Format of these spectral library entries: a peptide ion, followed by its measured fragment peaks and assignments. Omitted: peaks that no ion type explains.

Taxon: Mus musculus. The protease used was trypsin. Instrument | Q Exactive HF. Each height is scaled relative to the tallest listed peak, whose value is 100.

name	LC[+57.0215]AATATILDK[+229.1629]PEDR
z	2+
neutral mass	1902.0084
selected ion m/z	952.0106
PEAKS
133.0431 <13> (imm. C(cam)) / 158.0924 <8> (y1-NH3) / 175.1191 <68> (y1) / 204.0802 <14> (internal C[+57.0215]A-CO) / 226.1185 <10> (internal AAT-H2O) / 230.1702 <94> (whole tag) / 232.0751 <21> (internal C[+57.0215]A) / 244.1292 <9> (internal AAT) / 246.1270 <14> (a2) / 274.1219 <65> (b2) /
290.1457 <35> (y2) / 303.1121 <30> (internal C[+57.0215]AA) / 345.1589 <44> (b3) / 455.3176 <13> (internal K[+229.1629]P) / 499.2334 <9> (b5-H2O) / 516.2413 <34> (y4) / 699.3875 <41> (internal DK[+229.1629]PE) / 855.4873 <9> (y5-H2O) / 856.4711 <13> (y5-NH3) / 873.4990 <100> (y5) /
988.5259 <10> (y6) / 1101.6097 <17> (y7) / 1214.6914 <11> (y8) / 1315.7415 <19> (y9) / 1386.7817 <11> (y10) / 1487.8260 <13> (y11) / 1558.8647 <8> (y12) / 1629.8983 <11> (y13)
Match confidence: 0.99

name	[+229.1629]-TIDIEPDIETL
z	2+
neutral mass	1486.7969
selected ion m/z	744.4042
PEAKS
132.1021 <9> (y1) / 215.1392 <6> (y2-H2O) / 230.1703 <91> (whole tag) / 233.1495 <19> (y2) / 326.1707 <17> (internal PDI) / 331.2173 <19> (b1) / 444.3014 <7> (b2) / 559.3286 <100> (b3) / 672.4120 <29> (b4) / 773.4614 <18> (a5) /
801.4553 <49> (b5) / 1013.5347 <6> (b7)
Match confidence: 0.99

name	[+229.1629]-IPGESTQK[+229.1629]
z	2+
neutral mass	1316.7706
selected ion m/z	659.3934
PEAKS
155.0816 <3> (internal PG) / 230.1702 <100> (whole tag) / 284.1241 <3> (internal PGE) / 315.2593 <27> (a1) / 343.2542 <19> (b1) / 371.1563 <1> (internal PGES) / 376.2757 <11> (y1) / 487.3078 <2> (y2-NH3) / 504.3344 <5> (y2) / 605.3826 <4> (y3) /
626.3715 <1> (b4) / 692.4144 <7> (y4) / 821.4575 <2> (y5) / 878.4783 <4> (y6) / 957.5191 <1> (y7-H2O) / 975.5311 <26> (y7)
Match confidence: 0.99

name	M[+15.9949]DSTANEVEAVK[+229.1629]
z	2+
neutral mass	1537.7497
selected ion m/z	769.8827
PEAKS
173.0923 <4> (internal TA) / 186.0875 <6> (internal AN) / 199.0715 <26> (b2-CH4SO) / 226.0824 <5> (internal NE-H2O) / 229.1185 <6> (internal EV) / 230.1703 <61> (whole tag) / 244.0930 <13> (internal NE) / 245.0593 <11> (b2-H2O) / 263.0697 <60> (b2) / 286.1034 <14> (b3-CH4SO) /
332.0910 <11> (b3-H2O) / 343.1606 <6> (internal NEV) / 350.1012 <9> (b3) / 376.2757 <100> (y1) / 433.1391 <9> (b4-H2O) / 475.3443 <46> (y2) / 546.3815 <63> (y3) / 657.4125 <17> (y4-H2O) / 675.4240 <56> (y4) / 774.4925 <33> (y5) /
885.5244 <7> (y6-H2O) / 903.5356 <12> (y6) / 1017.5756 <10> (y7) / 1088.6149 <6> (y8)
Match confidence: 0.99